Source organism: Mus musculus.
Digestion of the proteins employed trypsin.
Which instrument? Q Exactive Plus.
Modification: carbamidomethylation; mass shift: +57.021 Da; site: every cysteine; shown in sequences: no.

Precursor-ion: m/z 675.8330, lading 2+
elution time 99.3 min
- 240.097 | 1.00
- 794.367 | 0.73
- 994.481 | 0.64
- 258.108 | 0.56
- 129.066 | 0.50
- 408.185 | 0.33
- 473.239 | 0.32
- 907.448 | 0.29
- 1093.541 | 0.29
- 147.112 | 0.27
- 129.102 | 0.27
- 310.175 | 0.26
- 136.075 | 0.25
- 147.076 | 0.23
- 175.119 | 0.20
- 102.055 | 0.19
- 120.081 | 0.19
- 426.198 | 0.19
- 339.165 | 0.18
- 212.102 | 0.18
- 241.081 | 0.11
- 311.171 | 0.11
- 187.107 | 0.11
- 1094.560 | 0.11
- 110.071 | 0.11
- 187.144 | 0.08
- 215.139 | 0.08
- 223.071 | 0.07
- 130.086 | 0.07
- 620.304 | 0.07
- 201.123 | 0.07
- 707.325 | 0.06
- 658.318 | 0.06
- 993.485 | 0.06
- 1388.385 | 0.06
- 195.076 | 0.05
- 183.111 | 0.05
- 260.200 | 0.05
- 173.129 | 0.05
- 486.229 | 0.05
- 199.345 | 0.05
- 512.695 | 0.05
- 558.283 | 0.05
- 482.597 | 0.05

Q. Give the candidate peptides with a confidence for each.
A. EQVSISSFYYK
ID confidence: very strong, 99%

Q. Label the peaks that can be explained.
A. a(1) (102.055) | immonium F (120.081) | y(1)-H2O (129.102) | y(1)-NH3 (130.086) | immonium Y (136.075) | y(1) (147.112) | SI-CO internal (173.129) | SI-H2O internal (183.111) | VS internal (187.107) | SI internal (201.123) | b(2)-H2O (240.097) | b(2)-NH3 (241.081) | b(2) (258.108) | y(2) (310.175) | b(3)-H2O (339.165) | b(4)-H2O (426.198) | y(3) (473.239) | y(4) (620.304) | y(6) (794.367) | y(7) (907.448) | y(8) (994.481) | y(9) (1093.541)

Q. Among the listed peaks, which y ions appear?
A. y1, y2, y3, y4, y6, y7, y8 and y9.

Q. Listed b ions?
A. b2.

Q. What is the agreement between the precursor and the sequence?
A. Calc. m/z 675.8324, error +0.8 ppm.

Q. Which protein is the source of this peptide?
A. GATOR2 complex protein WDR59 (Wdr59, Q8C0M0), residues 610 to 620.